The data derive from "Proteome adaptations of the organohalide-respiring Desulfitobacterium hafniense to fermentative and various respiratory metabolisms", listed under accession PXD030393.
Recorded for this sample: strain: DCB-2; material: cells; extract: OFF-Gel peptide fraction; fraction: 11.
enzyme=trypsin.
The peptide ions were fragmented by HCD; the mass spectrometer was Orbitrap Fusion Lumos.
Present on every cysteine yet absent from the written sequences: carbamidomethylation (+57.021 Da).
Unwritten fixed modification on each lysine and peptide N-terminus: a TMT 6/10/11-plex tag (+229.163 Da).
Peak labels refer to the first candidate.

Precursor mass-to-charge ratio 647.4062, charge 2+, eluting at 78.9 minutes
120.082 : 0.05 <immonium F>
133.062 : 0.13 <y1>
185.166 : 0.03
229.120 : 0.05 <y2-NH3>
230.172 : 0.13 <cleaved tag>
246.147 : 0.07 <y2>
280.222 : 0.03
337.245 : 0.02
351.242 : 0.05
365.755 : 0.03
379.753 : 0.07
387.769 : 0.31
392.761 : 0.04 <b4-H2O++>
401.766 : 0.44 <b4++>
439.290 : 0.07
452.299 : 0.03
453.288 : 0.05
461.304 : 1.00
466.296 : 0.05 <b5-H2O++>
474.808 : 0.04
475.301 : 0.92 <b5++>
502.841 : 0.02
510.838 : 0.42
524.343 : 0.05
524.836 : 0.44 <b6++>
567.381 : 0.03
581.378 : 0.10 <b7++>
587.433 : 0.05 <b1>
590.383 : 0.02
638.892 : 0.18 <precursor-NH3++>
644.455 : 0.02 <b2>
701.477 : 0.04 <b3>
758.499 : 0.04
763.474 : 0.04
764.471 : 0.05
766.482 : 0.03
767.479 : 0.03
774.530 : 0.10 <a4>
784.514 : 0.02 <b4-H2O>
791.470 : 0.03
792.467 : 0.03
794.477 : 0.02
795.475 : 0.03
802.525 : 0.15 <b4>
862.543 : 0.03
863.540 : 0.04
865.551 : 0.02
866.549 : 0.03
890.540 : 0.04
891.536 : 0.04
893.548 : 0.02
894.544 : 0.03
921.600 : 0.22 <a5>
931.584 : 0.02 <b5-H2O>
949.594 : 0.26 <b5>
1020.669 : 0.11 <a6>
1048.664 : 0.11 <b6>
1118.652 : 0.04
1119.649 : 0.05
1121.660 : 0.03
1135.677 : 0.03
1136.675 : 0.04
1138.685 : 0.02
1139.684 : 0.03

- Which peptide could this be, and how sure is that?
  - KGGTFVLN | 99%